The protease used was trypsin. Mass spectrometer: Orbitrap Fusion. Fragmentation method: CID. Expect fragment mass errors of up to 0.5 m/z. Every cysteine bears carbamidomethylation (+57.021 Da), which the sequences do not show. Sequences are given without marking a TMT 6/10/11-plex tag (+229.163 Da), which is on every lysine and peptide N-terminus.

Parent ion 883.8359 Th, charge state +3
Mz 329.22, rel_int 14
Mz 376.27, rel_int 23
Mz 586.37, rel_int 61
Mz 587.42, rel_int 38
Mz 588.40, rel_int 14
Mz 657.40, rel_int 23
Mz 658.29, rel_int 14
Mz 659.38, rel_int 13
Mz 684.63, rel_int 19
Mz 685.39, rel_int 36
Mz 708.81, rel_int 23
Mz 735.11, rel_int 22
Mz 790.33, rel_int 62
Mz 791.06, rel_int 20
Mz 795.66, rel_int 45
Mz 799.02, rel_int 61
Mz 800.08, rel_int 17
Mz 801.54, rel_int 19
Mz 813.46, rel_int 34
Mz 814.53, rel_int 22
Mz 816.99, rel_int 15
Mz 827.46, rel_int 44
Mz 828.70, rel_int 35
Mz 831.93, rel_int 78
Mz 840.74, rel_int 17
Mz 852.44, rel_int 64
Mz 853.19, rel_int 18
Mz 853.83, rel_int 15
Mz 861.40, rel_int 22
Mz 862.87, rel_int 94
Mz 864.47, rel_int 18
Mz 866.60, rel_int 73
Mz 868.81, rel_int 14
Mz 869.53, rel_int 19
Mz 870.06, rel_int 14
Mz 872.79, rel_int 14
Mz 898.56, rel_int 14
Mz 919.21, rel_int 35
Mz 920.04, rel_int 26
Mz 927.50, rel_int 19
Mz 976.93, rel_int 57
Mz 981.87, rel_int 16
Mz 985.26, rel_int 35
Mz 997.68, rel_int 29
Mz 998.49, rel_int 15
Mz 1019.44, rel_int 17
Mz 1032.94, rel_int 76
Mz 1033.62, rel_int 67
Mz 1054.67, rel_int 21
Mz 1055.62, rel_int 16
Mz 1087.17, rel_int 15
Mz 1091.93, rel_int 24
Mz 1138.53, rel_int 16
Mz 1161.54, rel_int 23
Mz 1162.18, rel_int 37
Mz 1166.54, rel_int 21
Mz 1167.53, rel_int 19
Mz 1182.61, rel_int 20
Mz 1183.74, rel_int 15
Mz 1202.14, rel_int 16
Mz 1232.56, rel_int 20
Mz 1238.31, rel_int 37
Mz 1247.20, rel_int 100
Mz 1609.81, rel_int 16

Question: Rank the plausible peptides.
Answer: VPEQYQQEHVQGAINIPLK, secure

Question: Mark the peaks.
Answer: [(376.27, "y1"), (586.37, "y3"), (813.46, "y5"), (997.68, "y7"), (1054.67, "y8"), (1182.61, "y9"), (1161.54, "y18^2"), (329.22, "b1"), (684.63, "b9^2"), (862.87, "b13^2"), (919.21, "b14^2"), (1032.94, "b16^2"), (814.53, "y5+i"), (998.49, "y7+i"), (1055.62, "y8+i"), (1183.74, "y9+i")]

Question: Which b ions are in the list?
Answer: b1, b9, b13, b14 and b16.

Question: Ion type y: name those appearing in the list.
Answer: y1, y3, y5, y7, y8, y9 and y18.

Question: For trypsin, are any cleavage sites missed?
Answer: None were missed.

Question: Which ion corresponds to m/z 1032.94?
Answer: m/z 1032.94 is assigned as b16^2, that is, the first 16 residues (VPEQYQQEHVQGAINI), charge 2+.